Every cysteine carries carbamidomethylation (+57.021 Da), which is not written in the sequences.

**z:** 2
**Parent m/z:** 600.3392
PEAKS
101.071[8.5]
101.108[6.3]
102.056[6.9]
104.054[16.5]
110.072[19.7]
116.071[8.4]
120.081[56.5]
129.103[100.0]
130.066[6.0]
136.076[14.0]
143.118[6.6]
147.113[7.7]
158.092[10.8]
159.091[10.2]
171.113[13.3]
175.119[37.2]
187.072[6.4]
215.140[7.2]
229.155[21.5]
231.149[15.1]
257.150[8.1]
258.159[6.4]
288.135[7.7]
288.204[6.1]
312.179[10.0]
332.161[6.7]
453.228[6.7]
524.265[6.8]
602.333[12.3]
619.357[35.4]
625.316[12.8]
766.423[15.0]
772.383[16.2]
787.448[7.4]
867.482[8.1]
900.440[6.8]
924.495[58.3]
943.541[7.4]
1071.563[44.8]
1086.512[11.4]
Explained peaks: a1 (101.108), immonium F (120.081), y1-17 (158.092), y1 (175.119), b2-18 (258.159), y2 (288.204), int(PFS) (332.161), y5-17 (602.333), y5 (619.357), y6 (766.423), y8 (924.495), y9 (1071.563)
What it could be:
  KFGTFPFSLR (confidence 90%)
Mods: none; Elemental formula: C59H86N14O13; Calculated monoisotopic mass: 1198.6499 Da; Explained intensity: 44%; Bond coverage: 6 of 9; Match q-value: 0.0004; Protein: Curved DNA-binding protein (NCU00422, U9W548); Residues: 293-302; Organism: Neurospora crassa; Precursor neutral mass: 1198.664 Da

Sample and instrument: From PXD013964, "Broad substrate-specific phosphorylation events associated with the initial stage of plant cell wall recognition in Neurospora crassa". Taxon: Neurospora crassa. Conditions of this sample: strain: FGSC 2489; genotype: wild type; medium: Vogel's salts, pre-grown on 2% sucrose; treatment: cellobiose; dose: 0.5%; time: 2 minute. Cleavage enzyme: trypsin. Acquired on Q Exactive.